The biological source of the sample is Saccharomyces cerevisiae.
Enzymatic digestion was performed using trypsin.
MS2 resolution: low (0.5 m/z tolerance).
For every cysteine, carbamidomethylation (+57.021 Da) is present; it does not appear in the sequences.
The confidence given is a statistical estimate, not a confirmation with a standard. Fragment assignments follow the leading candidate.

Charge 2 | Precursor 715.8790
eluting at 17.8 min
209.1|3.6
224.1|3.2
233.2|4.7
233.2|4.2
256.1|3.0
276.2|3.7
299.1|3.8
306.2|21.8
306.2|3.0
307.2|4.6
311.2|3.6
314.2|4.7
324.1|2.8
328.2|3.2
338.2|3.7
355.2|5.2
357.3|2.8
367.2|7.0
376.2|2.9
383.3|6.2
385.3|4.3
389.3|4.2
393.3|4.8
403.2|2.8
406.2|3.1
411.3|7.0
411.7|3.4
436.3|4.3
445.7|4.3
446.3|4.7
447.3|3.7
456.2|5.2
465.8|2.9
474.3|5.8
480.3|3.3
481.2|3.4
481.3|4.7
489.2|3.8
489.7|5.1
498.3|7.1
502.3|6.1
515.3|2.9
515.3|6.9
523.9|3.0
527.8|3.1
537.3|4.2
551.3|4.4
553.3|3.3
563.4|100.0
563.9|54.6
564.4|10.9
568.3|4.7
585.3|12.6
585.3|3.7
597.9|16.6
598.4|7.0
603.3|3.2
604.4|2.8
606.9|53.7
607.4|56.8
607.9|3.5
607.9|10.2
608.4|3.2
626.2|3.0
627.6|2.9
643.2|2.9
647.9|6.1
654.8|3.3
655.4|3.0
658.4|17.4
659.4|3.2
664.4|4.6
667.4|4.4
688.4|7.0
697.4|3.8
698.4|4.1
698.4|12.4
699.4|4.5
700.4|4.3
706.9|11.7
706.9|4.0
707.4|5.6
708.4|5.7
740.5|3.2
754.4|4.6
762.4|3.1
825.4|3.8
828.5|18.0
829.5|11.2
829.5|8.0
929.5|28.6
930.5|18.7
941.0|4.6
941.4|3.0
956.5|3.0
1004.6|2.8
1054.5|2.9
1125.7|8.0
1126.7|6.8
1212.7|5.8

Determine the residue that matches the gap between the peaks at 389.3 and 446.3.
Gap: 57.0 | Match: glycine (G) | Residue mass: 57.0

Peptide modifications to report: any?
None.

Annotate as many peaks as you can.
563.4  y11^2+
606.9  y12^2+
929.5  y9
306.2  b3
930.5  y9 M+1
828.5  y8
658.4  y6
597.9  y12-H2O^2+
585.3  b6-H2O
698.4  b7-H2O
706.9  p-H2O^2+
829.5  y8 M+1
1125.7  y11
1126.7  y11 M+1
502.3  b5
1212.7  y12
474.3  a5
446.3  y4
699.4  b7-H2O M+1
385.3  b4-H2O
389.3  y3
697.4  y7-H2O
276.2  y2
603.3  b6
659.4  y6 M+1
403.2  b4

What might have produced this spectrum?
FASPVTLGPDGIEK [very high]

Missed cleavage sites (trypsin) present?
It has none.

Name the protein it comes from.
Malate dehydrogenase, mitochondrial (MDH1, P17505), residues 285 to 298.

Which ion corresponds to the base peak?
m/z 563.4 is y11^2+: the last 11 residues (PVTLGPDGIEK), charge 2+.

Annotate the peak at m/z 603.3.
m/z 603.3 is labelled b6, which refers to the first 6 residues (FASPVT), charge 1+.